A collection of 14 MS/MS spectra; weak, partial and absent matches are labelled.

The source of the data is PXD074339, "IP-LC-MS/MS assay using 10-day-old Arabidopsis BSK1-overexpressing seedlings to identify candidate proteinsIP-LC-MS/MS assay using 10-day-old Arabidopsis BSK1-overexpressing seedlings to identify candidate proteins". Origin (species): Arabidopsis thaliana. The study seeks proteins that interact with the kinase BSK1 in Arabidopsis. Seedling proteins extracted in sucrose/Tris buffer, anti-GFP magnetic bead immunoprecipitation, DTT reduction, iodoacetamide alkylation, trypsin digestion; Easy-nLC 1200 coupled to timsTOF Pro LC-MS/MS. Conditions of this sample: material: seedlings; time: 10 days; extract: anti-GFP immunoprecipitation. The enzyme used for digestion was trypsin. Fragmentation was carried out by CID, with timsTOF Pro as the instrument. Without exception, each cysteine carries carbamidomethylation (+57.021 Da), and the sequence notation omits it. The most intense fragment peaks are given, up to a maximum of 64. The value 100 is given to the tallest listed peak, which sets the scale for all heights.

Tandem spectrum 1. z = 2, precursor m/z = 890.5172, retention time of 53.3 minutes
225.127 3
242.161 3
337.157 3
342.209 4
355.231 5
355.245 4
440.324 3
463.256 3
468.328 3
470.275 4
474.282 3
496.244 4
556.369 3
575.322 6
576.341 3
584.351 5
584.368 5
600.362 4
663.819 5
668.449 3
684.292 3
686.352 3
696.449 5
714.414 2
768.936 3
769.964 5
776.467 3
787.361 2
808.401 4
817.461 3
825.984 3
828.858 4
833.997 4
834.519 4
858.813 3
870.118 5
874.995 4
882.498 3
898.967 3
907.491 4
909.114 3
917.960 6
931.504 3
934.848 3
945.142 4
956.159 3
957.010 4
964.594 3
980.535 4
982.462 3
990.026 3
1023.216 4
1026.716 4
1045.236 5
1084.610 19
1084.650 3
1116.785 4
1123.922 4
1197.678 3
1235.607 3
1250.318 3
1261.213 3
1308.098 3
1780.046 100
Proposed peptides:
* IQLLDLPGIIEGAKDGK: 90%
Calculated monoisotopic mass: 1779.0142 Da
Peak annotations:
575.322,y6
1084.610,y11
1197.678,y12
355.231,b3
817.461,b16++
686.352,y7-H2O
225.127,b2-NH3
776.467,b7-NH3

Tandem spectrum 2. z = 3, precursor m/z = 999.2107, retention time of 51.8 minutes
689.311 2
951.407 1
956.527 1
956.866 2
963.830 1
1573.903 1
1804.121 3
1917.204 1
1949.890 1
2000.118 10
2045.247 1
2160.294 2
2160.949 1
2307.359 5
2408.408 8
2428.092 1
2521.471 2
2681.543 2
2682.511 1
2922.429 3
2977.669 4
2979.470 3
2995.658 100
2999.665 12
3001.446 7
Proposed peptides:
* AGGECLTFDQLALRAPLGQNTVLLRGPK: 90%
Calculated monoisotopic mass: 2994.6073 Da
Peak annotations:
1804.121,y17
1917.204,y18
2045.247,y19
2160.294,y20
2307.359,y21
2408.408,y22
2521.471,y23
2681.543,y24
689.311,b7
951.407,b9
2995.658,prec

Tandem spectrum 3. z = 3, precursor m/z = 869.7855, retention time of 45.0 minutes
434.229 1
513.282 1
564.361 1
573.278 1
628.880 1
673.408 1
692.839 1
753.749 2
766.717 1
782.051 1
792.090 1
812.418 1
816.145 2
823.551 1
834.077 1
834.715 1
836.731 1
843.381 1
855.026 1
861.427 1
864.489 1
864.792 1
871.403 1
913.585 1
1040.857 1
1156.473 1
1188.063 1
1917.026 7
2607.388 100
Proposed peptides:
* SFDVNKPGYEVDEIKGGVAGGSILR: 60%
Peak annotations:
673.408,y7
628.880,y13++
1917.026,y19
861.427,b15++

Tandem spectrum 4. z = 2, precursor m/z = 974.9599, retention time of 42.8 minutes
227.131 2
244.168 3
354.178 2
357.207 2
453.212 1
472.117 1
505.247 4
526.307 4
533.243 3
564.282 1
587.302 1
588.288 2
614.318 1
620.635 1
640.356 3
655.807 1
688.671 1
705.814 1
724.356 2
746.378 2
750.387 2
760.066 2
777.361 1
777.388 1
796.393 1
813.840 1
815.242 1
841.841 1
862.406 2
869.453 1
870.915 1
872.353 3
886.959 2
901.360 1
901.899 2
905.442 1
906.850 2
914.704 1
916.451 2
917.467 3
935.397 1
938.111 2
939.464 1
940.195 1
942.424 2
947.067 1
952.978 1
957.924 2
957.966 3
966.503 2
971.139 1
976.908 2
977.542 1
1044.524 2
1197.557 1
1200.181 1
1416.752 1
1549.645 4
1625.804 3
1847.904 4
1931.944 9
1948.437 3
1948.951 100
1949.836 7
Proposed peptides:
* TPNGYMLQQFENPANPK: 90%
Calculated monoisotopic mass: 1947.9149 Da
Peak annotations:
244.168,y2
526.307,y5
640.356,y6
916.451,y8
1044.524,y9
1847.904,y16
533.243,b5
777.361,b7
905.442,b8
505.247,a5
1948.951,prec

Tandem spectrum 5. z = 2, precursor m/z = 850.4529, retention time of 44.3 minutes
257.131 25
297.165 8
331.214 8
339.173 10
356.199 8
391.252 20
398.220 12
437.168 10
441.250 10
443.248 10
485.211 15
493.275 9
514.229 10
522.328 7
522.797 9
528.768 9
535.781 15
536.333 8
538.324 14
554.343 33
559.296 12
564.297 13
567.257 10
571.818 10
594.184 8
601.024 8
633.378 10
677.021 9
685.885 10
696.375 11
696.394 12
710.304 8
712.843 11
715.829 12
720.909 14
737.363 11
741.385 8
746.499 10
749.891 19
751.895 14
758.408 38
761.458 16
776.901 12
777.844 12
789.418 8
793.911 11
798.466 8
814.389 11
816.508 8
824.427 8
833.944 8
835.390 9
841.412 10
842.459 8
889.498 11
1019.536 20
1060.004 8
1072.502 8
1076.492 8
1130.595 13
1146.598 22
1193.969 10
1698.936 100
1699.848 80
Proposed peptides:
* ALQQLQEQQLEMLK: 90%
Calculated monoisotopic mass: 1698.8975 Da
Peak annotations:
889.498,y7
1146.598,y9
758.408,y12++
441.250,b4
749.891,y12-NH3++

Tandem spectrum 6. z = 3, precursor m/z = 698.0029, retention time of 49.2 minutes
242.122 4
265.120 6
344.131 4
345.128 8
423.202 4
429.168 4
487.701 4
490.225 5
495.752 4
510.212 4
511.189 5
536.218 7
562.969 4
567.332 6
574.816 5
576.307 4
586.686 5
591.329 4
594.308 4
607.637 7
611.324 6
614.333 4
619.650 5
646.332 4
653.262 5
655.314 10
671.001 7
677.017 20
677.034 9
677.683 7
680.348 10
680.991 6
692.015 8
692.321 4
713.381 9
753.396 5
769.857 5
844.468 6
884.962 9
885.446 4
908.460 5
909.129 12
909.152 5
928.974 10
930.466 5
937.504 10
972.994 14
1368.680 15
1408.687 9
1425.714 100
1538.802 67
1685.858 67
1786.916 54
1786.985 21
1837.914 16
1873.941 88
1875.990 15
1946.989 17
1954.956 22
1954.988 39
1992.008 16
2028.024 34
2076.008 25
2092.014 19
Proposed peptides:
* M[Oxidation]ASTFIGNSTSIQEMFRR: 90%
Calculated monoisotopic mass: 2090.9877 Da
Peak annotations:
1368.680,y11
1425.714,y12
1538.802,y13
1685.858,y14
1786.916,y15
1873.941,y16
972.994,y17++
1408.687,y12-NH3
884.962,y15-H2O++
885.446,y15-NH3++
536.218,b5-H2O
692.015,prec-H2O+++
2092.014,prec

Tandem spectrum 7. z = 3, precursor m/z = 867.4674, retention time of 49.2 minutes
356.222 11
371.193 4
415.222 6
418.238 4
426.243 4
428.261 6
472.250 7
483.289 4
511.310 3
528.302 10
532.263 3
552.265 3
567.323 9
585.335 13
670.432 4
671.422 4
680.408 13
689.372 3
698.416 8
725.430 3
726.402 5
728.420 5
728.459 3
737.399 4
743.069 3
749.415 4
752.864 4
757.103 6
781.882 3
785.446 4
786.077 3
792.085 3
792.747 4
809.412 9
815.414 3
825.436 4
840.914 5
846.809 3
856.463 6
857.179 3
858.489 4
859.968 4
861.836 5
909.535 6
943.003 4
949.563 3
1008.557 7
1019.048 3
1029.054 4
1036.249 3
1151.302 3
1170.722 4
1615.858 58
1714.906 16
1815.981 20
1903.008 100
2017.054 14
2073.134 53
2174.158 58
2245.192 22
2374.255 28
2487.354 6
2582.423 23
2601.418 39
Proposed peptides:
* LLEATGISTVPGSGFGQKEGVFHLR: 90%
Calculated monoisotopic mass: 2599.3758 Da
Peak annotations:
728.420,y6
1714.906,y16
1815.981,y17
1903.008,y18
1008.557,y19++
2073.134,y20
2174.158,y21
2245.192,y22
2374.255,y23
792.085,y23+++
2487.354,y24
356.222,b3
528.302,b5
585.335,b6
698.416,b7
785.446,b8
1615.858,b17
943.003,y18-H2O++
567.323,b6-H2O
680.408,b7-H2O
415.222,internal-LEAT

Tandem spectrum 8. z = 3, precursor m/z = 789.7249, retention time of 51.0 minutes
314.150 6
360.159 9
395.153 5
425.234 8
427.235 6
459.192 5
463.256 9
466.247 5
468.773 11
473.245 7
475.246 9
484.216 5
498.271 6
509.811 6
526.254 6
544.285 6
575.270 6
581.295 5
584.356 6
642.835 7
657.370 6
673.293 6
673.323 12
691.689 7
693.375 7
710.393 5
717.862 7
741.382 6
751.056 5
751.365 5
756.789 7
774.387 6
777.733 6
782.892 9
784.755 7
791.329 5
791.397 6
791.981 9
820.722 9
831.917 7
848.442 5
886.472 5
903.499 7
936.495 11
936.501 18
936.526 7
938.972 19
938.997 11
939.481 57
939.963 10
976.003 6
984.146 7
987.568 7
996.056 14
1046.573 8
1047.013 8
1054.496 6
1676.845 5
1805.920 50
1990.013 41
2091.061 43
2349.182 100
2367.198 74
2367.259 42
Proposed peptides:
* EFTLAEIEHFVDPENKSHPK: 90%
Calculated monoisotopic mass: 2366.1543 Da
Peak annotations:
710.393,y6
936.495,y8
717.862,y12++
1676.845,y14
938.972,y16++
1990.013,y17
2091.061,y18
693.375,y6-NH3
360.159,b3-H2O
473.245,b4-H2O
544.285,b5-H2O
673.323,b6-H2O

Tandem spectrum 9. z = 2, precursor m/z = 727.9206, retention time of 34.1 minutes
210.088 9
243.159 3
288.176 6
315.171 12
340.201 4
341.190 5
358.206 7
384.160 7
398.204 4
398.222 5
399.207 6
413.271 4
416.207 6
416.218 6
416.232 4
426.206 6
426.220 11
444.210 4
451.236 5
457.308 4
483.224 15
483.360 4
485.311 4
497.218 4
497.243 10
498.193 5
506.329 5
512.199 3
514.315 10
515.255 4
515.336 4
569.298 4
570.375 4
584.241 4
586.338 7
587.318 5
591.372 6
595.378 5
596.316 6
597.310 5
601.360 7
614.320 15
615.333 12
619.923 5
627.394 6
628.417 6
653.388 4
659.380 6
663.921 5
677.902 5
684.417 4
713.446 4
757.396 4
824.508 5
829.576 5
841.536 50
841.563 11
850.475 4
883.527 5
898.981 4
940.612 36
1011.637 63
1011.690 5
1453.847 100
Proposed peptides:
* ESGGIAVITINRPK: 90%
Calculated monoisotopic mass: 1453.8253 Da
Peak annotations:
514.315,y4
627.394,y5
841.536,y7
940.612,y8
1011.637,y9
506.329,y9++
591.372,y11++
444.210,b5
515.255,b6
614.320,b7
824.508,y7-NH3
426.206,b5-H2O
497.243,b6-H2O
596.316,b7-H2O
416.218,a5
315.171,internal-SGGI

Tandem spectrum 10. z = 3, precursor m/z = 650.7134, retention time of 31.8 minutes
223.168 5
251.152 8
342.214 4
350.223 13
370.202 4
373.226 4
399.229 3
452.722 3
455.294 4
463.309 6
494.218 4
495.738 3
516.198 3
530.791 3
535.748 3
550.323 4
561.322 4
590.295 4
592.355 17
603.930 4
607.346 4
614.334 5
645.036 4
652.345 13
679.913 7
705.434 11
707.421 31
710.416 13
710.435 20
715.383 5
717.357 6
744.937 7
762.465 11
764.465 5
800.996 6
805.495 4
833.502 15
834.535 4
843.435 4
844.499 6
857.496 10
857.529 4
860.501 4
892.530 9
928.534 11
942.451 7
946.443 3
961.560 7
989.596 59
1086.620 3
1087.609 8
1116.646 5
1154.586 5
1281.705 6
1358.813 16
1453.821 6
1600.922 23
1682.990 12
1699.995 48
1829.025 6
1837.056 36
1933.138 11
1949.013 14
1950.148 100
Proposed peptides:
* LHVIELGAQPGKPSFTKK: 99%
Calculated monoisotopic mass: 1949.1098 Da
Peak annotations:
707.421,y6
892.530,y8
989.596,y9
1358.813,y13
679.913,y13++
1600.922,y15
1699.995,y16
1837.056,y17
251.152,b2
350.223,b3
463.309,b4
592.355,b5
705.434,b6
762.465,b7
833.502,b8
961.560,b9
550.323,y10-H2O++
1682.990,y16-NH3
645.036,prec-NH3+++
1950.148,prec
455.294,internal-VIEL
614.334,internal-PGKPSF

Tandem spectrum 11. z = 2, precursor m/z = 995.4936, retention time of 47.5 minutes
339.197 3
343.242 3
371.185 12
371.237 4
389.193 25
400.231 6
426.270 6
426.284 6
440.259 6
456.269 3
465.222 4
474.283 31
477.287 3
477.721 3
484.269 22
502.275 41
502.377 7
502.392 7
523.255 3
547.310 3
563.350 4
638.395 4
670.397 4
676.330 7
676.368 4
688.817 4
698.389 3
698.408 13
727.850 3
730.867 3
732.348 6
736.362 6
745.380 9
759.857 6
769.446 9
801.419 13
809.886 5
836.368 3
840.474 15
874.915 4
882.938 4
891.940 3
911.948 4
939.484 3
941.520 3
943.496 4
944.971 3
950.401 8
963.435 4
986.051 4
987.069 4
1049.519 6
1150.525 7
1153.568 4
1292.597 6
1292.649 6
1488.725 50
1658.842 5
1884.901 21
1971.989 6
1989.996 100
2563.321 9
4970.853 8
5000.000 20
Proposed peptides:
* MSLGLPVAATVNCADNTGAK: 90%
Calculated monoisotopic mass: 1988.9659 Da
Peak annotations:
676.330,y7
836.368,y8
950.401,y9
1150.525,y11
1292.597,y13
1488.725,y15
801.419,y16++
1658.842,y17
389.193,b4
502.275,b5
698.389,b7
769.446,b8
840.474,b9
941.520,b10
736.362,y15-NH3++
371.185,b4-H2O
484.269,b5-H2O
670.397,a7
1989.996,prec

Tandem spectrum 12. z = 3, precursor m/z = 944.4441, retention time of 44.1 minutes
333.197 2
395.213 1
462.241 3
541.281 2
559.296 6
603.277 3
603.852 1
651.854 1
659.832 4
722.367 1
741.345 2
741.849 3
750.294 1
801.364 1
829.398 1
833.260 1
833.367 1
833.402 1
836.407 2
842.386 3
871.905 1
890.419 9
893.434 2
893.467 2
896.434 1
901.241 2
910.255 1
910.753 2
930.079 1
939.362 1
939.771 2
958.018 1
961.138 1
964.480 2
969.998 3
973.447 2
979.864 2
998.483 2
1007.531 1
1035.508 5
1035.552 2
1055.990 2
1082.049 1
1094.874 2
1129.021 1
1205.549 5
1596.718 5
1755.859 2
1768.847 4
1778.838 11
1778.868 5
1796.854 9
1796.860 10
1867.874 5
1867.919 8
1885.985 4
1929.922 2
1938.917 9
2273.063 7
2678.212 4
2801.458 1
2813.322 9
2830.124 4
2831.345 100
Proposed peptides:
* VGGTNHSHATQDLYDSIAAGNYPEWK: 90%
Calculated monoisotopic mass: 2830.2947 Da
Peak annotations:
333.197,y2
462.241,y3
559.296,y4
722.367,y5
836.407,y6
893.434,y7
964.480,y8
1035.508,y9
1205.549,b12
603.277,b12++
741.345,b14++
1596.718,b15
842.386,b16++
1796.854,b17
1867.874,b18
1938.917,b19
998.483,b20++
2273.063,b22
541.281,y4-H2O
833.367,b16-H2O++
1778.838,b17-H2O
890.419,b17-NH3++
1768.847,a17
2831.345,prec
741.849,b14++ M+1

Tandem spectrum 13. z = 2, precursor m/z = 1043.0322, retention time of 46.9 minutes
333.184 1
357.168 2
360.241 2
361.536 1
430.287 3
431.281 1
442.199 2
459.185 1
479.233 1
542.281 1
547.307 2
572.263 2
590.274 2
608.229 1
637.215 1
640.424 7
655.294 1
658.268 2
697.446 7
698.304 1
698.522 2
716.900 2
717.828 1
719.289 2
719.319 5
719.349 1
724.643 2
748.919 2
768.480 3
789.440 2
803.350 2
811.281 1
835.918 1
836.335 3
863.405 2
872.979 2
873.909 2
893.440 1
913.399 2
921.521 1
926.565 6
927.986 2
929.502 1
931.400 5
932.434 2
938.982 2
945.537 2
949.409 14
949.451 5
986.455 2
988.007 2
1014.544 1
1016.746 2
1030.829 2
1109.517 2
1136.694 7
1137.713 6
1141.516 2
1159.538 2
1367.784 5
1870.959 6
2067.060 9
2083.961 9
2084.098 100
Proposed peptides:
* ITCSQETEPLGTAGPLALAR: 90%
Calculated monoisotopic mass: 2084.0572 Da
Peak annotations:
430.287,y4
640.424,y6
697.446,y7
768.480,y8
926.565,y10
1136.694,y12
1870.959,y18
590.274,b5
719.319,b6
949.409,b8
1159.538,b10
357.168,b3-H2O
572.263,b5-H2O
931.400,b8-H2O

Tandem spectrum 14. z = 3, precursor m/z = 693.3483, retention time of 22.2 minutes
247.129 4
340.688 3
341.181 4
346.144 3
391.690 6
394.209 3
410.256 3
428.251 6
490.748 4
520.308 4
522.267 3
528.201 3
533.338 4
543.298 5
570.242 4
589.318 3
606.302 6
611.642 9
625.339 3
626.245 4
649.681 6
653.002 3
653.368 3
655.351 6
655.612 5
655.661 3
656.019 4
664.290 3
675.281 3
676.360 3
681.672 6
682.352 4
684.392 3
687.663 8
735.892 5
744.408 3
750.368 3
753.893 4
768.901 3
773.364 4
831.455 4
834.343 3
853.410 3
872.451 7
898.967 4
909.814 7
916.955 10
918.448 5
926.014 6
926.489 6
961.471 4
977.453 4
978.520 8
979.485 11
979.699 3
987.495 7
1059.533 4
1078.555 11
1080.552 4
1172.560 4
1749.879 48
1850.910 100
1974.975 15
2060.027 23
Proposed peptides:
* NLTDEEAKVVGGANHSHATK: 90%
Calculated monoisotopic mass: 2077.0188 Da
Peak annotations:
543.298,y5
979.485,y10
1078.555,y11
589.318,y12++
653.368,y13++
1749.879,y17
961.471,y10-H2O
744.408,y15-H2O++
916.955,y18-H2O++